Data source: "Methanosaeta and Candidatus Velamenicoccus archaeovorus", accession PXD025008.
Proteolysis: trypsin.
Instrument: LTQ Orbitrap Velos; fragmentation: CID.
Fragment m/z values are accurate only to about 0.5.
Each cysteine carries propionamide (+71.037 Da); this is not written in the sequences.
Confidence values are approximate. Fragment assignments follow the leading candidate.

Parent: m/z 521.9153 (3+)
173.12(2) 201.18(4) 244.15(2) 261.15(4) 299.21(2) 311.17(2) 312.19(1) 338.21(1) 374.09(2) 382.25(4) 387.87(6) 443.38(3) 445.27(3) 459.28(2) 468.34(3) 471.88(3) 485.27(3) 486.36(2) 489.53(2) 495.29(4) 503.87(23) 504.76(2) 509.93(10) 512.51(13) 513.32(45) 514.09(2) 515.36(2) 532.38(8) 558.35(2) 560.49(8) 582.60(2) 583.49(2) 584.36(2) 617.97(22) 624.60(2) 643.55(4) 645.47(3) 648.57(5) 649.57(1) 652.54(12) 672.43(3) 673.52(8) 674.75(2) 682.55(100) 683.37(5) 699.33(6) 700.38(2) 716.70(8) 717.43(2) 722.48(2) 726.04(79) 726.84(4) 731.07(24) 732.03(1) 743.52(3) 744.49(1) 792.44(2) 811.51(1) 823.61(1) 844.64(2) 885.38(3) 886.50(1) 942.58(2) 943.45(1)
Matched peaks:
  201.18 b2
  261.15 y2
  445.27 b4
  468.34 y7++
  503.87 y8++
  560.49 y9++
  617.97 y10++
  652.54 b11++
  682.55 y11++
  726.04 y12++
Proposed peptides: {"LSEDIACEQKDNK": 0.99}
PTMs: only the fixed ones
Formula: C63H106N18O26S
Precursor error: -0.4 ppm
Matched intensity: 53%
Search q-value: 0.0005
Observed mass: 1562.724 Da
Stretches of unproven order: C7-D11, N12-K13